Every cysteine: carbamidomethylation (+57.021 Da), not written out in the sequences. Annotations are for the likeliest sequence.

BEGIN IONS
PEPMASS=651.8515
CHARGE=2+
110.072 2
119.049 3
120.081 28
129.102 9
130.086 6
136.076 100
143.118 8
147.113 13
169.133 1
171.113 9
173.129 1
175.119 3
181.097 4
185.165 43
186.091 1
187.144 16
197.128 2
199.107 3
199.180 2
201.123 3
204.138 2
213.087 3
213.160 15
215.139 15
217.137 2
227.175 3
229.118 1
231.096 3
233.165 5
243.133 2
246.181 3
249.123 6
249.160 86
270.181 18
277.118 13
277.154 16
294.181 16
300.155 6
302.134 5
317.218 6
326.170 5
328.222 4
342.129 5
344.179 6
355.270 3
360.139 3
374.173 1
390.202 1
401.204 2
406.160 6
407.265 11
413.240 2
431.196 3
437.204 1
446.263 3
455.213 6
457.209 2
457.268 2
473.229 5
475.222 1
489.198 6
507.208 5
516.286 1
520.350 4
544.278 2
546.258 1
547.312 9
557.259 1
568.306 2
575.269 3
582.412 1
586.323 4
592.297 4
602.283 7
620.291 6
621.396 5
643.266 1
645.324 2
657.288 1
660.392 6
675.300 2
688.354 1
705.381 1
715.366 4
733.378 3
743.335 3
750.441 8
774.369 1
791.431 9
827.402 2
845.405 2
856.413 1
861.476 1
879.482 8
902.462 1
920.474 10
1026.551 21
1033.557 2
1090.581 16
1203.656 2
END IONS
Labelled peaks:
147.11: y1
294.18: y2
407.27: y3
520.35: y4
621.40: y5
750.44: y6
879.48: y7
1026.55: y8
277.15: b2
129.10: y1-H2O
130.09: y1-NH3
861.48: y7-H2O
249.16: a2
187.14: int. TL-CO
197.13: int. TL-H2O
199.18: int. LL-CO
213.09: int. ET-H2O
215.14: int. TL
227.18: int. LL
231.10: int. ET
249.12: int. FE-CO
277.12: int. FE
326.17: int. ETL-H2O
328.22: int. TLL
342.13: int. EET-H2O
344.18: int. ETL
360.14: int. EET
390.20: int. IFE
406.16: int. FEE
457.27: int. ETLL
507.21: int. FEET
120.08: Imm-F
136.08: Imm-Y
Candidates, best first:
1. YIFEETLLFK, probability 99%
Molecular formula: C65H95N11O17 | Mass error: -1.8 ppm | Explained intensity: 59% | Residues the ladder does not order: Y1-I2

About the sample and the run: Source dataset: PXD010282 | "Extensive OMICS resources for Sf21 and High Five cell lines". The study covers Spodoptera frugiperda and Trichoplusia ni. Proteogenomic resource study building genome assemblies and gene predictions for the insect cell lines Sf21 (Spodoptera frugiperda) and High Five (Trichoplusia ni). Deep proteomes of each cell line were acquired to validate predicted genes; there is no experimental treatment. Sample details: strain: Sf21; material: cells; extract: tryptic peptides, high pH reversed-phase prefractionated; method: MaxQuant Andromeda peak list, HCD FTMS. Cleavage enzyme: trypsin. The peak lists were processed by MaxQuant, which moves fragments of known charge to their 1+ m/z.